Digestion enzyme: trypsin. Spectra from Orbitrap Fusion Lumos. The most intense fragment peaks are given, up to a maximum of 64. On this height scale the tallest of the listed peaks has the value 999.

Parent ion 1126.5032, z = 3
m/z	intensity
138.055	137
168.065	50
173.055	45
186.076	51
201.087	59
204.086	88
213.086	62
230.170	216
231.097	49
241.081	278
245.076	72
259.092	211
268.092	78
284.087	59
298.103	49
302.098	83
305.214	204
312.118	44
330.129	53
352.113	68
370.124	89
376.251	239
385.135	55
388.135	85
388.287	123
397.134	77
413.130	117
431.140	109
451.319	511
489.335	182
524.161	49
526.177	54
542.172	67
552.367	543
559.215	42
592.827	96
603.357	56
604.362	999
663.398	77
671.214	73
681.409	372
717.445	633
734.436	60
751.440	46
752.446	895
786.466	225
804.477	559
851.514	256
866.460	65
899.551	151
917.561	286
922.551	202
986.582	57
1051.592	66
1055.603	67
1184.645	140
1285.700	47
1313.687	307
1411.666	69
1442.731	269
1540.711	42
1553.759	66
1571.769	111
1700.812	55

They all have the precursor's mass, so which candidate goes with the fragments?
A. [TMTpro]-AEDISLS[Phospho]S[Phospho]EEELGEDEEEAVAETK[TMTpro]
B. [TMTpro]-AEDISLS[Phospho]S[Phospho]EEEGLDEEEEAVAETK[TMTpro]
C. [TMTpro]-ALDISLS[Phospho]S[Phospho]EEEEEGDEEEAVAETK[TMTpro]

[TMTpro]-ALDISLS[Phospho]S[Phospho]EEEEEGDEEEAVAETK[TMTpro], labeled C. How many b and y ions match? 9 for A, 9 for B and 13 for C.

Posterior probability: 99%
Fragment annotation:
* 604.36 = b3
* 752.45 = y4
* 717.45 = b4
* 804.48 = b5
* 552.37 = y2
* 451.32 = y1
* 681.41 = y3
* 917.56 = b6
* 241.08 = internal-EE-H2O
* 851.51 = y5
* 376.25 = b1
* 786.47 = b5-H2O
* 259.09 = internal-EE
* 305.21 = tag ion
* 922.55 = y6
* 489.34 = b2
* 899.55 = b6-H2O
* 431.14 = internal-EEGD
* 370.12 = internal-EEE-H2O
* 388.14 = internal-EEE
* 302.10 = internal-EGD
* 663.40 = y3-H2O
* 245.08 = internal-DE
* 1411.67 = b10-H3PO4
* 1051.59 = y7
* 213.09 = internal-ET-H2O
* 734.44 = y4-H2O
* 201.09 = internal-EA
* 284.09 = internal-EGD-H2O
* 986.58 = b7-H3PO4
* 330.13 = internal-EEA
* 231.10 = internal-ET
* 173.06 = internal-GD
* 312.12 = internal-EEA-H2O
* 1540.71 = b11-H3PO4